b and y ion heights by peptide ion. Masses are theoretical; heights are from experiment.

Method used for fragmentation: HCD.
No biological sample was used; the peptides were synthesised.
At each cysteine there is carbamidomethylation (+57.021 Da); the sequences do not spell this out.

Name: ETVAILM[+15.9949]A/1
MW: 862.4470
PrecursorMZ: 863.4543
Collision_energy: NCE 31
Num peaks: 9
231.098 80 b2
237.090 569 y2
330.166 410 b3
350.174 639 y3
401.203 999 b4
463.258 90 y4
514.287 420 b5
534.296 40 y5
627.371 60 b6

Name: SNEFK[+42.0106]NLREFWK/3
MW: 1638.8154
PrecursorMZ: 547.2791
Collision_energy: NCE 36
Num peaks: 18
147.113 609 y1
202.082 709 b2
331.125 120 b3
333.192 440 y2
383.206 50 y5++
439.748 100 y6++
480.261 140 y3
496.769 360 y7++
581.822 999 y8++
609.303 90 y4
655.356 609 y9++
719.878 350 y10++
765.404 170 y5
776.899 60 y11++
878.488 170 y6
992.531 420 y7
1162.637 210 y8
1309.705 50 y9

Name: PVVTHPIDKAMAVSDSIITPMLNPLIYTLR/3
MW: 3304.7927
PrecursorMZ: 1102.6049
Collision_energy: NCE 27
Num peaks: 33
175.119 30 y1
197.128 70 b2
296.197 60 b3
389.251 20 y3
397.245 30 b4
534.303 160 b5
552.314 110 y4
630.842 70 b12++
631.356 40 b6
665.881 140 y11++
680.376 120 b13++
716.405 70 y12++
723.892 40 b14++
744.440 40 b7
781.406 130 b15++
824.922 230 b16++
859.467 100 b8
875.535 150 y7
881.464 230 b17++
930.519 20 y16++
938.006 210 b18++
988.530 240 b19++
1037.056 20 b20++
1058.599 50 b10
1159.118 20 b22++
1160.126 40 y21++
1189.640 30 b11
1260.677 30 b12
1330.755 999 y11
1359.745 50 b13
1431.803 430 y12
1544.887 260 y13
1561.804 40 b15

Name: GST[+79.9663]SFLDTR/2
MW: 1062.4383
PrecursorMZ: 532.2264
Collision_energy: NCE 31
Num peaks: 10
145.061 80 b2
175.119 80 y1
276.167 999 y2
326.075 40 b3
326.177 90 y5++
369.693 20 y6++
391.194 320 y3
504.278 619 y4
651.346 559 y5
738.378 559 y6